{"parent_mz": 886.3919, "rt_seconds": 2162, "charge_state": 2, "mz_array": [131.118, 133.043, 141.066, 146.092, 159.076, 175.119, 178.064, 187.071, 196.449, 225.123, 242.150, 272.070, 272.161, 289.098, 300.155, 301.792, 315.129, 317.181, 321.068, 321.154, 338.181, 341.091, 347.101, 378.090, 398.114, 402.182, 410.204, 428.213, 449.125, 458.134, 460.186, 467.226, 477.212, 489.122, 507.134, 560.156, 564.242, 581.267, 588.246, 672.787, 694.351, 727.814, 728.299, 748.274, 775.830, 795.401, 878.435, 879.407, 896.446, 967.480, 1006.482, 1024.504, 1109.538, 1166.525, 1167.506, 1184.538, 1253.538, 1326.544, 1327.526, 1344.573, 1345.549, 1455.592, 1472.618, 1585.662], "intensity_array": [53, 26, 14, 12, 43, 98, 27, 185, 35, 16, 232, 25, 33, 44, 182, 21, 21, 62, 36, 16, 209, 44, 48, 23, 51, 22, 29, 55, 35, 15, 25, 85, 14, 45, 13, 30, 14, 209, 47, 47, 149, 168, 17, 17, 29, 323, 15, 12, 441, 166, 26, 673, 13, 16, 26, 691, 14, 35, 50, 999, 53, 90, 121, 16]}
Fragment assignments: 175.119 (y1 +R), 338.181 (y2 +Y), 467.226 (y3 +E), 581.267 (y4 +N), 694.351 (y5 +L), 795.401 (y6 +T), 896.446 (y7 +T), 967.480 (y8 +A), 1024.504 (y9 +G), 1184.538 (y10 +C(cam)), 1344.573 (y11 +C(cam)), 672.787 (y11++), 1472.618 (y12 +Q), 187.071 (b2 +GE), 300.155 (b3 +L), 428.213 (b4 +Q), 588.246 (b5 +C(cam)), 748.274 (b6 +C(cam)), 321.154 (y2-NH3), 564.242 (y4-NH3), 878.435 (y7-H2O), 1166.525 (y10-H2O), 1167.506 (y10-NH3), 1326.544 (y11-H2O), 1455.592 (y12-NH3), 727.814 (y12-H2O++), 728.299 (y12-NH3++), 410.204 (b4-H2O), 159.076 (a2), 272.161 (a3), 242.150 (internal-LQ), 289.098 (internal-QC(cam)), 321.068 (internal-C(cam)C(cam)), 378.090 (internal-C(cam)C(cam)G), 402.182 (internal-LQC(cam)), 449.125 (internal-QC(cam)C(cam)), 133.043 (immonium C(cam))
Possible identities:
- GELQC(cam)C(cam)GATTLNEYR (99%)
Formula: C71H114N22O27S2; Theoretical neutral mass: 1770.7665 Da; Matched intensity: 88%; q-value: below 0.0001; Residues the ladder does not order: G1-E2

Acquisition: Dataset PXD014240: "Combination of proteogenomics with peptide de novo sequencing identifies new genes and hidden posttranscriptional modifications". Taxonomy: Sordaria macrospora. Recorded for this sample: strain: R19027 (wild type); genotype: wild type; genome: PRJNA391581; material: mycelium; time: 7 days; medium: BMM liquid medium; method: trypsin digestion, pH 8. Proteins were subjected to digestion with trypsin.